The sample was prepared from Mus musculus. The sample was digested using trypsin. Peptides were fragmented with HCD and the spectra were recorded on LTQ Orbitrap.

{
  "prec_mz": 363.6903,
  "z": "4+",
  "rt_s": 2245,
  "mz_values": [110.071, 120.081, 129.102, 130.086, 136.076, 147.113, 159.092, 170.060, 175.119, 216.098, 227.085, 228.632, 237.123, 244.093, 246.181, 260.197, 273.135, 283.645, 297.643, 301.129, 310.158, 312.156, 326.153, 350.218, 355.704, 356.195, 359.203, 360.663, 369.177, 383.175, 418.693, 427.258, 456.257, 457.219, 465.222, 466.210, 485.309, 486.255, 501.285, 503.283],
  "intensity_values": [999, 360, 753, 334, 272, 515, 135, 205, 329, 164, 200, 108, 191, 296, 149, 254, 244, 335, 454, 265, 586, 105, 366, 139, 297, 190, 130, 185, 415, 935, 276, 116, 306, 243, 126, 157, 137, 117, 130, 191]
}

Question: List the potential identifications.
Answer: HYVGHGNAINELK
How sure: 0.99

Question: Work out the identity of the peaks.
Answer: imm(H) (110.071), b7++ (383.175), y1-H2O (129.102), y1 (147.113), b5++ (297.643), b6++ (326.153), y1-NH3 (130.086), internal NE (244.093), b8++ (418.693), imm(Y) (136.076), b2 (301.129), y2 (260.197), a2 (273.135), b4 (457.219), y4 (503.283), internal GNAI (356.195), internal NE-CO (216.098), y4-NH3 (486.255)